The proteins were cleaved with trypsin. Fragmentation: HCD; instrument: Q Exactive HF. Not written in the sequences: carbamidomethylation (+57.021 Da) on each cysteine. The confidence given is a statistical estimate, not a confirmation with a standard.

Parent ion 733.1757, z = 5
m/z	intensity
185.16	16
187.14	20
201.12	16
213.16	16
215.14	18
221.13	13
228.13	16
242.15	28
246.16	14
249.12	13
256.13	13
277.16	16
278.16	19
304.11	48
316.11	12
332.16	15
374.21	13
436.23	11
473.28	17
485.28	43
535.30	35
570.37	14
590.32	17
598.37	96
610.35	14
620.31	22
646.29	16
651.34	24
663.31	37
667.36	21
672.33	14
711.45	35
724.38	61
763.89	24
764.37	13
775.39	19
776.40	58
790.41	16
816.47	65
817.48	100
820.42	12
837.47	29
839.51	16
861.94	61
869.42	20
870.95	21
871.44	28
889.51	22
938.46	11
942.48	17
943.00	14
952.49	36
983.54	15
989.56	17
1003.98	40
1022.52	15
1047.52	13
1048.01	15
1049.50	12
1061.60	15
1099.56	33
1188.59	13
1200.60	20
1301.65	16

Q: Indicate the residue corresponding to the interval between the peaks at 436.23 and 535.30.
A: That is a gap of 99.07, so it matches valine (V) (residue mass 99.07).

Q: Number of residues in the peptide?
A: 34 residues in total.

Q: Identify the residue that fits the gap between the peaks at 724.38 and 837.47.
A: The two peaks differ by 113.09; this matches leucine or isoleucine (L/I), residue mass 113.08.

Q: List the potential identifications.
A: LGQHVPTLHPTSEELTIAGMTFTTFDLGGHVQAR
Confidence: very high, 99%

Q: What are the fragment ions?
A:
- 861.94: b16-H2O++
- 724.38: y7+
- 952.49: y9+
- 535.30: b5+
- 1099.56: y10+
- 837.47: y8+
- 871.44: b16++ isotope
- 242.15: int(IAG)
- 651.34: y12++
- 763.89: b14++
- 667.36: y6+
- 870.95: b16++
- 869.42: y16++
- 1200.60: y11+
- 775.39: y14++
- 473.28: y4+
- 942.48: b26+++
- 1301.65: y12+
- 228.13: int(LGG)
- 983.54: b9+
- 246.16: y2+
- 610.35: y5+
- 1188.59: y22-H2O++
- 374.21: y3+
- 820.42: b15++
- 436.23: b4+

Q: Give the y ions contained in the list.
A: y2, y3, y4, y5, y6, y7, y8, y9, y10, y11, y12, y14 and y16.